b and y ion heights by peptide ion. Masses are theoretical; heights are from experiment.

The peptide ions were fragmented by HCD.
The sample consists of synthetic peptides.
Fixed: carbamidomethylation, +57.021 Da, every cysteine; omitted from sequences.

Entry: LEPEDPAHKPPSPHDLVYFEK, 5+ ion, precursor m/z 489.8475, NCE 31
    147.11 30 "y1"
    243.13 61 "b2"
    276.16 17 "y2"
    293.65 4 "y4++"
    423.22 32 "y3"
    476.91 14 "y12+++"
    519.61 4 "y13+++"
    525.77 6 "y8++"
    565.29 14 "y14+++"
    574.29 19 "y9++"
    584.26 2 "b5"
    586.29 49 "y4"
    588.97 6 "y15+++"
    617.81 6 "y10++"
    621.32 32 "y16+++"
    659.67 7 "y17+++"
    666.34 17 "y11++"
    685.36 21 "y5"
    702.68 9 "y18+++"
    714.86 100 "y12++"
    778.91 9 "y13++"
    798.44 13 "y6"
    824.39 3 "b15++"
    913.47 17 "y7"
    1050.53 4 "y8"
    1147.58 5 "y9"
    1331.66 3 "y11"
    1428.72 3 "y12"

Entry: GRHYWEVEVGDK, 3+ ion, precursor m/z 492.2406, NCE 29
    147.11 27 "y1"
    176.10 4 "b3++"
    214.13 7 "b2"
    257.63 7 "b4++"
    262.14 7 "y2"
    319.16 29 "y3"
    323.67 8 "y6++"
    350.67 61 "b5++"
    351.19 42 "b3"
    415.19 100 "b6++"
    418.23 38 "y4"
    464.72 38 "b7++"
    481.23 10 "y8++"
    514.25 58 "b4"
    529.25 41 "b8++"
    547.27 49 "y5"
    562.77 2 "y9++"
    578.78 7 "b9++"
    607.29 6 "b10++"
    646.34 53 "y6"
    664.80 6 "b11++"
    700.33 19 "b5"
    775.38 46 "y7"
    829.37 23 "b6"
    928.44 4 "b7"
    961.46 9 "y8"
    1057.48 3 "b8"

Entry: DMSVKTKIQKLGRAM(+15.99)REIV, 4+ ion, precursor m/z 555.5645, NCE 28
    118.09 14 "y1"
    247.07 11 "b2"
    334.11 8 "b3"
    452.25 4 "b8++"
    474.26 4 "y8++"
    477.28 9 "y12+++"
    530.80 28 "y9++"
    553.66 12 "y14+++"
    580.33 5 "b10++"
    594.85 13 "y10++"
    596.36 42 "y15+++"
    629.38 25 "y16+++"
    658.39 100 "y17+++"
    658.88 18 "y11++"
    663.70 4 "b17+++"
    701.39 6 "b18+++"
    715.42 8 "y12++"
    734.39 15 "y6"
    779.47 4 "y13++"
    829.99 8 "y14++"